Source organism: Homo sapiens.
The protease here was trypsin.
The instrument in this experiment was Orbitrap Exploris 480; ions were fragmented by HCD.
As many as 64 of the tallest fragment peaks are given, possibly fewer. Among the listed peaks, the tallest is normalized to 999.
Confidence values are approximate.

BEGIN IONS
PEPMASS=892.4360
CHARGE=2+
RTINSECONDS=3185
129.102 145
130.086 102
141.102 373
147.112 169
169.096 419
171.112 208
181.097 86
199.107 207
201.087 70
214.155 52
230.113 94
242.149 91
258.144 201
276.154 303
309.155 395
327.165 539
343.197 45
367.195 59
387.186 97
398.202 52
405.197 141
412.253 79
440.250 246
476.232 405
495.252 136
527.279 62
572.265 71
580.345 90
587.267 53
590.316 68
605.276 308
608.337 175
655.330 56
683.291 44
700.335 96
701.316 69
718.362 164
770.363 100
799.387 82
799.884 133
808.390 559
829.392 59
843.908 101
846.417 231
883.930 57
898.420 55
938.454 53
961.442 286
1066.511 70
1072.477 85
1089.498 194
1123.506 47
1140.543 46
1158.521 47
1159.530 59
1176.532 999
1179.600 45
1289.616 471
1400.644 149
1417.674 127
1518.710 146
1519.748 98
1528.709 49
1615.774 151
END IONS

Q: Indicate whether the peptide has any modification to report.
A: Negative.

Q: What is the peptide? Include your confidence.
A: {"PAPTQLSQDQLEAEEK": "99%"}

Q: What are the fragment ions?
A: 129.102: y1-H2O, 130.086: y1-NH3, 141.102: a2, 147.112: y1, 169.096: b2, 171.112: int PT-CO, 181.097: int PT-H2O, 199.107: int PT, 201.087: int EA, 214.155: int QL-CO, 230.113: int TQ, 242.149: int QL, 258.144: y2-H2O, 276.154: y2, 309.155: int PTQ-H2O, 327.165: int PTQ, 343.197: int TQL, 367.195: b4, 387.186: y3-H2O, 398.202: int APTQ, 405.197: y3, 440.250: int PTQL, 476.232: y4, 495.252: b5, 527.279: int PTQLS, 580.345: a6, 587.267: y5-H2O, 605.276: y5, 608.337: b6, 700.335: y12-H2O++, 718.362: y6, 799.387: y14-H2O++, 799.884: y14-NH3++, 808.390: y14++, 829.392: y7-NH3, 843.908: y15++, 846.417: y7, 883.930: prec-NH3++, 938.454: b9, 961.442: y8, 1066.511: b10, 1072.477: y9-NH3, 1089.498: y9, 1158.521: y10-H2O, 1159.530: y10-H2O M+1, 1176.532: y10, 1179.600: b11, 1289.616: y11, 1400.644: y12-NH3, 1417.674: y12, 1518.710: y13, 1615.774: y14

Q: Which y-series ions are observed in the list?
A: y1, y2, y3, y4, y5, y6, y7, y8, y9, y10, y11, y12, y13, y14 and y15.